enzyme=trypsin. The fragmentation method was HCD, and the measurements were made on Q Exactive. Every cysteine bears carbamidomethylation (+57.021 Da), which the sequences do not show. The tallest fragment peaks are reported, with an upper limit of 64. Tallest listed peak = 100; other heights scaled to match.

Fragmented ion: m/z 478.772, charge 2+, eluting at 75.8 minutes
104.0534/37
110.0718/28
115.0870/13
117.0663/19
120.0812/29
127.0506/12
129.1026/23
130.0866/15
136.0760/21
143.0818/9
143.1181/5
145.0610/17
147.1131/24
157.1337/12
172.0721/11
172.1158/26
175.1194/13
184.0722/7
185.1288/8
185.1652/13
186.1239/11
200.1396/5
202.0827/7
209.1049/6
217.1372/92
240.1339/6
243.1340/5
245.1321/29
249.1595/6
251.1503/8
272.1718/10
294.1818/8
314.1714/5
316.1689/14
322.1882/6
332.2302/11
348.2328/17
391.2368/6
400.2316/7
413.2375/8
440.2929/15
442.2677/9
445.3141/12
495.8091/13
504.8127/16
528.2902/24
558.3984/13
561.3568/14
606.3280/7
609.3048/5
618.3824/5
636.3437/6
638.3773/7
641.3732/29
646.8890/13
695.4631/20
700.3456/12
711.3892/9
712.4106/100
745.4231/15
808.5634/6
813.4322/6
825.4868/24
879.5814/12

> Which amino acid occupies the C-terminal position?
Residue: arginine (R).

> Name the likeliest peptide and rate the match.
1) MLALQQPR	very high

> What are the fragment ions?
104.0534 = immonium M, 175.1194 = y1, 217.1372 = a2, 245.1321 = b2, 272.1718 = y2, 316.1689 = b3, 400.2316 = y3, 528.2902 = y4, 641.3732 = y5, 712.4106 = y6, 825.4868 = y7

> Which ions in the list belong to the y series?
y1, y2, y3, y4, y5, y6 and y7.

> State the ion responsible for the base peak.
The signal at m/z 712.4106 is annotated y6: the last 6 residues (ALQQPR), charge 1+.

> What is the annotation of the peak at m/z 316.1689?
m/z: 316.1689 | Ion: b3 | Description: the first 3 residues (MLA), charge 1+

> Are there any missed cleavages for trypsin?
None were missed.